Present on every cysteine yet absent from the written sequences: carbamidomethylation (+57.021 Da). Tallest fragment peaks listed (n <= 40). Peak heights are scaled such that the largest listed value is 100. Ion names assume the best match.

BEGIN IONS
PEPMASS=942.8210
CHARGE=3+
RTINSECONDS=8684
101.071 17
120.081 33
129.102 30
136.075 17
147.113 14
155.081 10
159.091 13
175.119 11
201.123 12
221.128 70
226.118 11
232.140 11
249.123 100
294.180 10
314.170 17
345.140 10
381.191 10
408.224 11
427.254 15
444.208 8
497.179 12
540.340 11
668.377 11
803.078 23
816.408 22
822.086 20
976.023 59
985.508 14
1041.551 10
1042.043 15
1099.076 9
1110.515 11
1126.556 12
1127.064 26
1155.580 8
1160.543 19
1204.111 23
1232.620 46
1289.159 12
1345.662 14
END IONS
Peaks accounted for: 147.113 (y1) | 294.180 (y2) | 408.224 (y3) | 668.377 (y5) | 976.023 (y17^2) | 1041.551 (y18^2) | 1127.064 (y20^2) | 1155.580 (y21^2) | 1204.111 (y22^2) | 1232.620 (y23^2) | 822.086 (y23^3) | 1289.159 (y24^2) | 249.123 (b2) | 129.102 (y1-18) | 221.128 (a2) | 155.081 (int GP) | 101.071 (Q immonium) | 120.081 (F immonium) | 136.075 (Y immonium)
Top candidate: TFIGPGGNMPGYLRPETAQGIFLNFK via the M+1 peak
Confidence: highly likely, 90%
Theoretical neutral mass: 2824.4371 Da
Matched intensity: 65%
Backbone bonds with an ion: 11 of 25

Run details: The sample was prepared from Homo sapiens. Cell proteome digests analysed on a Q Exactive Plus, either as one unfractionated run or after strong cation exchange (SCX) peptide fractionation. Protease: trypsin. Fragmentation type: HCD.